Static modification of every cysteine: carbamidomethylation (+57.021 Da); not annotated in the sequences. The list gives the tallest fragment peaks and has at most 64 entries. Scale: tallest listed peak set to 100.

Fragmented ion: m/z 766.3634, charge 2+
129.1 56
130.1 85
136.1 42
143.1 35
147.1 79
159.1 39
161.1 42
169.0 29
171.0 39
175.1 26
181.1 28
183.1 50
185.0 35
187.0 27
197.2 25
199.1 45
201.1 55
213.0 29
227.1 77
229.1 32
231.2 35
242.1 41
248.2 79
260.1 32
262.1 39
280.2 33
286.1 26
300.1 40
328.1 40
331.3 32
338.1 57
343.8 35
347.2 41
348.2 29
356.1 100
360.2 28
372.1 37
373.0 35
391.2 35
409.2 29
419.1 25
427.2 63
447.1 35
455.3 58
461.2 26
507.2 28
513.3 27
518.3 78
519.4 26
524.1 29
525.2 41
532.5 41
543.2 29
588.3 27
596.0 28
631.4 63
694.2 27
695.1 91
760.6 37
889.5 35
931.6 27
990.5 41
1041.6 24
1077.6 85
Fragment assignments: 129.1 (y1-H2O); 147.1 (y1); 199.1 (a2); 227.1 (b2); 248.2 (y2); 328.1 (a3); 338.1 (b3-H2O); 347.2 (y3); 356.1 (b3); 455.3 (b4); 461.2 (y4); 518.3 (y5); 519.4 (y5 isotope); 524.1 (b5-H2O); 525.2 (b5-NH3); 631.4 (y6); 760.6 (y7); 889.5 (y8); 990.5 (y9); 1077.6 (y10)
Likeliest peptide: [Gln->pyro-Glu]-QDEVSTEELGNVTK
Match probability: 99%
Other possibilities: -
Molecular formula: C63H102N16O28; Calculated mass: 1530.7049 Da; Mass error: +4.8 ppm; Measured neutral mass: 1530.712 Da; Residues whose order the peaks leave open: Q1-D2

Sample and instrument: The study's record names Saccharomyces cerevisiae and Caenorhabditis elegans. Conditions of this sample: strain: BY4741 pdr5 deletion; material: whole-cell lysate; medium: SC-Ura with 2% galactose; time: 6 h galactose induction. The instrument was Orbitrap Fusion Lumos. MS2 resolution: low (0.5 m/z tolerance).